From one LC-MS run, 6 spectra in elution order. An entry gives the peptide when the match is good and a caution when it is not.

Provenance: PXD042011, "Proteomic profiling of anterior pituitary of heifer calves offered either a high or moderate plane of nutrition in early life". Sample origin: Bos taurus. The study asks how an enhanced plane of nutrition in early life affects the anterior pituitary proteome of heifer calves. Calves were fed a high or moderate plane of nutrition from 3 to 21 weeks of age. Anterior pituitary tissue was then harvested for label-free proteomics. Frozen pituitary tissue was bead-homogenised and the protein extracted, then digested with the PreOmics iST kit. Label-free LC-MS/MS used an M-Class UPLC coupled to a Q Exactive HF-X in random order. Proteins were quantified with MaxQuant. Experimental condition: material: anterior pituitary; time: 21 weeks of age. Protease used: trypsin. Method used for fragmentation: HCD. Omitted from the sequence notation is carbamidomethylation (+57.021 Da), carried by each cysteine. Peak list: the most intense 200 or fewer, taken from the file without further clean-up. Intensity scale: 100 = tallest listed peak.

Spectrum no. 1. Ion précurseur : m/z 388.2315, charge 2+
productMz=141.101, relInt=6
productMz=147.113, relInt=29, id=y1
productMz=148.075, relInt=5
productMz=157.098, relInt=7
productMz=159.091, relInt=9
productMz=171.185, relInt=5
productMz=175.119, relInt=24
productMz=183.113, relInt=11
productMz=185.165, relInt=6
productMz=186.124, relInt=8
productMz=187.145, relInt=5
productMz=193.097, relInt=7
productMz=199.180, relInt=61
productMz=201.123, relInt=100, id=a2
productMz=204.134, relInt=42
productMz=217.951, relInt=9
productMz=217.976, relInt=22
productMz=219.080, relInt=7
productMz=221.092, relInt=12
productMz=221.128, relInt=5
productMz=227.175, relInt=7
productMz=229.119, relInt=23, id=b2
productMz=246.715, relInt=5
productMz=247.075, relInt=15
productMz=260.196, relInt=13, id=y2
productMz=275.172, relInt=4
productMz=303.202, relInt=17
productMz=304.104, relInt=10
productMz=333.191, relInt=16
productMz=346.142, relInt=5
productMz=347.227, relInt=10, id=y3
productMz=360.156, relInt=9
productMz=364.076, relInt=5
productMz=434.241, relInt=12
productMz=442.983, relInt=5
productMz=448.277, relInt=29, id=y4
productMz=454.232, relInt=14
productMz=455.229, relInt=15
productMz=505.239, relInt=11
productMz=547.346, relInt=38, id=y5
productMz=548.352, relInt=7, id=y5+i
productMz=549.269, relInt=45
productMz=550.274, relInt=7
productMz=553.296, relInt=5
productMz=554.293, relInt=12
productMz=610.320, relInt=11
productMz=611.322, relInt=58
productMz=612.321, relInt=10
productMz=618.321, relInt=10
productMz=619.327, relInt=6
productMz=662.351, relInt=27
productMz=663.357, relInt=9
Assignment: DLVTSLK
How sure: 80%
Other possibilities: another sequence or form (confidence 20%)

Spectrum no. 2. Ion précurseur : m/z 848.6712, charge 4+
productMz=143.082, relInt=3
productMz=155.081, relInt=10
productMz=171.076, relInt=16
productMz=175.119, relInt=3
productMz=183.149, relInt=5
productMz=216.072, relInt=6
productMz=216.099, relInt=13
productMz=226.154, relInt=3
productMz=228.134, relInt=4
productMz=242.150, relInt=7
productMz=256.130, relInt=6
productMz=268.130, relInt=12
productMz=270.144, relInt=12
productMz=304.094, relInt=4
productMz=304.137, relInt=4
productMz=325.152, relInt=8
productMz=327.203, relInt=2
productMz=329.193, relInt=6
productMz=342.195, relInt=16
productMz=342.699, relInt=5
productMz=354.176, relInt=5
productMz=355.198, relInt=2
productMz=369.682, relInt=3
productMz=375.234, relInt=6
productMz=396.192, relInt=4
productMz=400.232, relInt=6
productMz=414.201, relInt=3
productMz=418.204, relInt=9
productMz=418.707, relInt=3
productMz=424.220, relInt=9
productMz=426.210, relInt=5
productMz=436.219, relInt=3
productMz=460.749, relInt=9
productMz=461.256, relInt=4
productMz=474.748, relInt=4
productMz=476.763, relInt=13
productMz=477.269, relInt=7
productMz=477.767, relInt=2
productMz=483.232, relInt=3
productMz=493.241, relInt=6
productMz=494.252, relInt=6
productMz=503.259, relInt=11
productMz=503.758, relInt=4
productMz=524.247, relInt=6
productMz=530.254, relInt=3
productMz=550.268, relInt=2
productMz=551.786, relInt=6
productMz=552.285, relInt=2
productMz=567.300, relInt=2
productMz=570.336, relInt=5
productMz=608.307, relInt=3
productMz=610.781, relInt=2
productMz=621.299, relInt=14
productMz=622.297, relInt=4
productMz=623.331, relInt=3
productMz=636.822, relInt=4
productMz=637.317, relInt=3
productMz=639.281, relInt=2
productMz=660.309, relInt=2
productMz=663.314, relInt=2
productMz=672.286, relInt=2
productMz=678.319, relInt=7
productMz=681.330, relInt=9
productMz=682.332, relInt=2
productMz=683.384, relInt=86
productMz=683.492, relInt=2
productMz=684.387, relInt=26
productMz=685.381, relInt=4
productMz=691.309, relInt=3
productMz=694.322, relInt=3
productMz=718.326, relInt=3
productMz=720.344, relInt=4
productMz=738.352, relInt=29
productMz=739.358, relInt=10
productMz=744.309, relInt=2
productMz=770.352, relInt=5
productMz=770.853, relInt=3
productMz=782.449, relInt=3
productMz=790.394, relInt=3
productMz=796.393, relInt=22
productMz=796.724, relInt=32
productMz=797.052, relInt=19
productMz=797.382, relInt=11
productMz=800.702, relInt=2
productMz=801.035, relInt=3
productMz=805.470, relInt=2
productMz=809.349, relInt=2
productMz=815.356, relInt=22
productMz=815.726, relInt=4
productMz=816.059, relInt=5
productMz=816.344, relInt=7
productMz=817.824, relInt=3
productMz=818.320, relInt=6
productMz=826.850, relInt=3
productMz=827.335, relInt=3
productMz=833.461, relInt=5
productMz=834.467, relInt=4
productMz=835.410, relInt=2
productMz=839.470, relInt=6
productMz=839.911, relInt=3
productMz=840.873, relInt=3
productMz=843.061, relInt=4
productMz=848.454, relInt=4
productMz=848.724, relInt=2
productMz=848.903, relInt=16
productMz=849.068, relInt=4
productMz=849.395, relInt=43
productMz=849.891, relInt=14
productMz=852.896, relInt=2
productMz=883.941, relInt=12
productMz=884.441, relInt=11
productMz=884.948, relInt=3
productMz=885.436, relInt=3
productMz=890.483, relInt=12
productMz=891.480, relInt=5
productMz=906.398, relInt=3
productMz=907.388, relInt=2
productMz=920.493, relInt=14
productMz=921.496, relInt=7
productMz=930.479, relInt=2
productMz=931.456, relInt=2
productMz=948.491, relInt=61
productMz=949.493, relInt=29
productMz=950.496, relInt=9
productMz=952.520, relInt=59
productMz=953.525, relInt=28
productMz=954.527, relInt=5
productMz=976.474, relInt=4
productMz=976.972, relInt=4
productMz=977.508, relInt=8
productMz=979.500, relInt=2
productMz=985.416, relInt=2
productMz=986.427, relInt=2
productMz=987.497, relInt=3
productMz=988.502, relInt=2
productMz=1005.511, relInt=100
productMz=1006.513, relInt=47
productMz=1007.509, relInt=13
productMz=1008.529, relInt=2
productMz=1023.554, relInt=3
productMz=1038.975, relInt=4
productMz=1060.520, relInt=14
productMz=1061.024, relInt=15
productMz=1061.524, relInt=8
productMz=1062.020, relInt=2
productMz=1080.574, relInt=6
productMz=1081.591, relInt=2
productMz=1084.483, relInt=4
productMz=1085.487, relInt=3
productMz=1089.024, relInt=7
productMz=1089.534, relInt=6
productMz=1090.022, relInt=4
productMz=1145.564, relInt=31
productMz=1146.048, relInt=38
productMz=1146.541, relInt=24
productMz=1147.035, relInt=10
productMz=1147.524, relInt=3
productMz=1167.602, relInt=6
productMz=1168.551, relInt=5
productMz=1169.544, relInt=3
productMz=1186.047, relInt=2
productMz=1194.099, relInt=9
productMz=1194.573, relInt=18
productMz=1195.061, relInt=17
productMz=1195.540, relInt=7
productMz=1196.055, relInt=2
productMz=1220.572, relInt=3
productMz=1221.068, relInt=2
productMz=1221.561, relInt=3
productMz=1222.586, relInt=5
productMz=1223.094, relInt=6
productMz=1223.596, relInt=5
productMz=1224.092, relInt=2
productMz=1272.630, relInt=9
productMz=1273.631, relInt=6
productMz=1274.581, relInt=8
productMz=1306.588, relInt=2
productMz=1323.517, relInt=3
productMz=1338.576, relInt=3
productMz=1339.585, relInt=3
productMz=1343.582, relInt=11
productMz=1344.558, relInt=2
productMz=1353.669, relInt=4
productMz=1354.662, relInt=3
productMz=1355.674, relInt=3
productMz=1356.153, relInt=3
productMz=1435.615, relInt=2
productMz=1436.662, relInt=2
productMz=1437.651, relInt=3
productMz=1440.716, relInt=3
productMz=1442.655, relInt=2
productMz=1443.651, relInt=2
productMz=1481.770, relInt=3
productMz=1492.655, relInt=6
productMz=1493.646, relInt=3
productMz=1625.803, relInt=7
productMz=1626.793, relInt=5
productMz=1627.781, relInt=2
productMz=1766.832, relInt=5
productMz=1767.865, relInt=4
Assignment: unidentified

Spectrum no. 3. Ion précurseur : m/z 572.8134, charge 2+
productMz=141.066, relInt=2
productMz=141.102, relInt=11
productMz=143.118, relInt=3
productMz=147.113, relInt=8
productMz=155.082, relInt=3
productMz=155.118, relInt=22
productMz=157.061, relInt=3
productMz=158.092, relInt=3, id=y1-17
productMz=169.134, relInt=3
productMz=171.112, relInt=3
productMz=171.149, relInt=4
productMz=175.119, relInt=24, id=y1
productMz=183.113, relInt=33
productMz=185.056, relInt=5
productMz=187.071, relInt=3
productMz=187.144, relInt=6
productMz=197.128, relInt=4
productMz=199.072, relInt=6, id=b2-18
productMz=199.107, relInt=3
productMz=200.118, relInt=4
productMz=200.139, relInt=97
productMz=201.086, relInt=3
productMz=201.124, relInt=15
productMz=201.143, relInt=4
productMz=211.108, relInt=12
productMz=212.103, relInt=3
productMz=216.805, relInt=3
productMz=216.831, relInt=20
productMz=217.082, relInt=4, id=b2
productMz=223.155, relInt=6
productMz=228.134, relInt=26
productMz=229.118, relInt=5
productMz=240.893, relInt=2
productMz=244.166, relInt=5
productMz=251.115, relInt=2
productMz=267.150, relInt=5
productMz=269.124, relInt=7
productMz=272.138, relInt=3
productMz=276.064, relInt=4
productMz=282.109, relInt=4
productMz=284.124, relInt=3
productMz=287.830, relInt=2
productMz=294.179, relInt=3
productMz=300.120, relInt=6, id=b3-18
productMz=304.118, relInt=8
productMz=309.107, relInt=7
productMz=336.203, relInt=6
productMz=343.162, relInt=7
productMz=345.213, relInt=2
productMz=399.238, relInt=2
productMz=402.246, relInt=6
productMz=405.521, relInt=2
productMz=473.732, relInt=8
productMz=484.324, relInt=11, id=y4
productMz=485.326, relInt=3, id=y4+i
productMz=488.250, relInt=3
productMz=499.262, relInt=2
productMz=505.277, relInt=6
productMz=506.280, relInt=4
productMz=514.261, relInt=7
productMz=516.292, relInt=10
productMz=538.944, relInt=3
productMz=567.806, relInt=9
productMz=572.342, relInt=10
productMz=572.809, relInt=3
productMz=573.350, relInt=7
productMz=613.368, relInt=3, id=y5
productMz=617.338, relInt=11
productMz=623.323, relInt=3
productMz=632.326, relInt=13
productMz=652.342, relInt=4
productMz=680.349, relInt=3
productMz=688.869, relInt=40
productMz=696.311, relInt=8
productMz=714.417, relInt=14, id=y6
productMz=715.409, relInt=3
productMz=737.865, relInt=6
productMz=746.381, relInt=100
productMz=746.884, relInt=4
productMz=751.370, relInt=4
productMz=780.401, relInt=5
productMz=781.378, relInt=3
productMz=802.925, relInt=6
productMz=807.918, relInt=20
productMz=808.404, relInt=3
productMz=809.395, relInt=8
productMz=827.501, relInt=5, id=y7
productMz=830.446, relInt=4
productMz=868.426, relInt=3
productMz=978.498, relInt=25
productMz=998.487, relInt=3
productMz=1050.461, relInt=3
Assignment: DTTLTEPVIR
How sure: 90%
Likely also present: NLDIERPTYTNLNR (3+, m/z 573.63): b2 228.134, b3 343.162, y3 402.246, y4 516.292, y5 617.338, y6 780.401, y8 978.498

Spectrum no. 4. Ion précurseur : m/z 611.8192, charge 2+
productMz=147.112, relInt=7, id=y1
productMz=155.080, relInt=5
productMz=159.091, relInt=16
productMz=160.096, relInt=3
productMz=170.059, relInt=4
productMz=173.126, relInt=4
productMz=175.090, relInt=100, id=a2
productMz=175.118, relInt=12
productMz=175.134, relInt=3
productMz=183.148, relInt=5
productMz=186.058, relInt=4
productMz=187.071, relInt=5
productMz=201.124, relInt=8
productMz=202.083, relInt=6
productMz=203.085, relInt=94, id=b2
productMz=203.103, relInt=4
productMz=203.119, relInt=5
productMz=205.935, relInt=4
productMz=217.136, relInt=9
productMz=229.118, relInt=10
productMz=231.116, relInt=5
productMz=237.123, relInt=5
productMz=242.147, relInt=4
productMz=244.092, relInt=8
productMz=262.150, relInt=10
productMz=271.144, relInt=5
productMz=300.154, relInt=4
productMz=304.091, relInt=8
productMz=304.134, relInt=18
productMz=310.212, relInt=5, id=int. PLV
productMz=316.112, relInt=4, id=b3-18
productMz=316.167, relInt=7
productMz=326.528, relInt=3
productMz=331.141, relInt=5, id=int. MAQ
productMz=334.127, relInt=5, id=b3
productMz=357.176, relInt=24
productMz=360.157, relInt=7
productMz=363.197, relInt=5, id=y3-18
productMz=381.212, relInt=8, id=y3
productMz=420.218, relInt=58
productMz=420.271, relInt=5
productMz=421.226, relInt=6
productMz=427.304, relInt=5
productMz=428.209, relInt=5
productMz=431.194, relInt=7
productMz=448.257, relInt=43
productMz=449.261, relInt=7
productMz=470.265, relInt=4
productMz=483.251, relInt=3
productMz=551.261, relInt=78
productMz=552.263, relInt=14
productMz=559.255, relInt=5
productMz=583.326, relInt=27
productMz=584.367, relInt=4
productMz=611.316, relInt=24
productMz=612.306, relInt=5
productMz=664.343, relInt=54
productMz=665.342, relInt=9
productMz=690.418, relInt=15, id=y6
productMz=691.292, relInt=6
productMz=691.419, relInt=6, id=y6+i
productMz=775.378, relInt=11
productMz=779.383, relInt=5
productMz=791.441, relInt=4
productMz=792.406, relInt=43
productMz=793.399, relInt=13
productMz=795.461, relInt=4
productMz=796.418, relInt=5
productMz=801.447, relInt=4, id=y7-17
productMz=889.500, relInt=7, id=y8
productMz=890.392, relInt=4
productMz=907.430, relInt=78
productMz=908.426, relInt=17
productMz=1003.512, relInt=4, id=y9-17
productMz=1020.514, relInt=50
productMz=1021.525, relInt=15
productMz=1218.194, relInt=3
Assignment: AMMAQPLVFSK
How sure: 30%
Other possibilities: another sequence or form (confidence 70%)
Likely also present: AMLDQLMGTSR (2+, m/z 611.80): y1 175.118, y2 262.150, b3 316.167, y4 420.218, b4 431.194, y5 551.261, b5 559.255, y6 664.343, y7 792.406, y8 907.430, y9 1020.514

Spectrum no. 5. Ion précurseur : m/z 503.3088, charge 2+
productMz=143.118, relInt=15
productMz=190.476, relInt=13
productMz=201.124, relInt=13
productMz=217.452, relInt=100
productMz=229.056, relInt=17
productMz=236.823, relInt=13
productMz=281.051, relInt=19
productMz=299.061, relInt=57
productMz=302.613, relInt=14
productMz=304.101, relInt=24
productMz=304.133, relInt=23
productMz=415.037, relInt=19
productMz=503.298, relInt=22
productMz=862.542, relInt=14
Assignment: unidentified

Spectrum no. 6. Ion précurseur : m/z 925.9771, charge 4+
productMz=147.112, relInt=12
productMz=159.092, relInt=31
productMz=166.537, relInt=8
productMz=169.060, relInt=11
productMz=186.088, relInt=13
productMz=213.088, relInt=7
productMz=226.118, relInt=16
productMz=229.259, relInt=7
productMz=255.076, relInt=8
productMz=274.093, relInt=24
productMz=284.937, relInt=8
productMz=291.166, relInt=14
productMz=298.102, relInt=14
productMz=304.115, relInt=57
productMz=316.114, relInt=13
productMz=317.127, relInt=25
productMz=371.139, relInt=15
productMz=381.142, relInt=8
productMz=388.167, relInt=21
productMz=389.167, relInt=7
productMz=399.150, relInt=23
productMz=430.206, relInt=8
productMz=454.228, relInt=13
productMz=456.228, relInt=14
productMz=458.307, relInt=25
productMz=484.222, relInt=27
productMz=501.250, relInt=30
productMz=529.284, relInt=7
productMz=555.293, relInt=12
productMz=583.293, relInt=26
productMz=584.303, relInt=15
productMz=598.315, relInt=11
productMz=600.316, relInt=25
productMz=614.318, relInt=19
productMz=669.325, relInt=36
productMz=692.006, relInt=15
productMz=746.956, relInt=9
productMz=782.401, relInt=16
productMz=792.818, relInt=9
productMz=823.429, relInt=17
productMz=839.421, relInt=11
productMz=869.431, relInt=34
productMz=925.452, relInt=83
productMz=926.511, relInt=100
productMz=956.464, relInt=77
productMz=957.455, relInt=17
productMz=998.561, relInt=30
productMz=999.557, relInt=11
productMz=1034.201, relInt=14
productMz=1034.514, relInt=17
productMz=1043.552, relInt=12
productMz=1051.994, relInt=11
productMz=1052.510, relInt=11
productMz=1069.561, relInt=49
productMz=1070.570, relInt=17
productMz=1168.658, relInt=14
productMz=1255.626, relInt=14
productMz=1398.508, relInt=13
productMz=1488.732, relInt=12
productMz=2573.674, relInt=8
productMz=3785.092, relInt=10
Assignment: no confident match